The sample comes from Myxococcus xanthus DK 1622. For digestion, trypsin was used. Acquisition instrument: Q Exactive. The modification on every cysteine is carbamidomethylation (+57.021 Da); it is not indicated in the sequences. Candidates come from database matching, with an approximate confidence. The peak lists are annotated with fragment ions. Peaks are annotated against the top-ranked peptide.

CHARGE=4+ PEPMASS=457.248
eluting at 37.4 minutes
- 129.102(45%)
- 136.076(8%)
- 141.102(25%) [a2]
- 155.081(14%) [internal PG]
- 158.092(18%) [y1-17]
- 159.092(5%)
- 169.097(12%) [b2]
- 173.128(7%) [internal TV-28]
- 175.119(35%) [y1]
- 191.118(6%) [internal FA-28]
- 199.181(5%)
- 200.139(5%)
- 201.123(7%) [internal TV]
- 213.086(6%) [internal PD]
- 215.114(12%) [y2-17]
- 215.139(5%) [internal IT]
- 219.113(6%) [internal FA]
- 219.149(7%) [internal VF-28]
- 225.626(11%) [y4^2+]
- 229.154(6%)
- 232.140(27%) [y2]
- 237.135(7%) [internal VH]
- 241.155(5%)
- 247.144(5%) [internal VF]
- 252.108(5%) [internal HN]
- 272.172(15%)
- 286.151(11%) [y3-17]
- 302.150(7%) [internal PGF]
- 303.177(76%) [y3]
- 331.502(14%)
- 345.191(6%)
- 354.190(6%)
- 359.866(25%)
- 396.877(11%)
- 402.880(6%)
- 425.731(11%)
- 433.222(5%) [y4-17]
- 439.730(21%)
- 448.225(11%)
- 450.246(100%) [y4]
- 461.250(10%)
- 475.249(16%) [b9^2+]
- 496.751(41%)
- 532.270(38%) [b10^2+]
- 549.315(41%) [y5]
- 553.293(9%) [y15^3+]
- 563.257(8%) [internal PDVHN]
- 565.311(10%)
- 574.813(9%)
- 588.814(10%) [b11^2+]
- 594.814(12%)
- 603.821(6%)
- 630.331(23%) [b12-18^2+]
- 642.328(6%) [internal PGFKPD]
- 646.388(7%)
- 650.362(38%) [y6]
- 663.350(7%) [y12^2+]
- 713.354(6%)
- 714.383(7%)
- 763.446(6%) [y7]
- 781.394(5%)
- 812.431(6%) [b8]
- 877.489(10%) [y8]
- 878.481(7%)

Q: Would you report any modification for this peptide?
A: No, none.

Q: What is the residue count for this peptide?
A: 17 residues in total.

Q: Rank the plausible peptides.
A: APGFKPDVHNITVFAGR
Estimated confidence: high, 99%

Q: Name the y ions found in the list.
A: y1, y2, y3, y4, y5, y6, y7, y8, y12 and y15.

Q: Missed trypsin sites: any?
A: Zero.

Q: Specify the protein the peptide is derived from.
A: PEGA domain-containing protein (MXAN_5738, Q1D0E8), residues 197 to 213.

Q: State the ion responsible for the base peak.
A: m/z 450.246: y4, the last 4 residues (FAGR), charge 1+.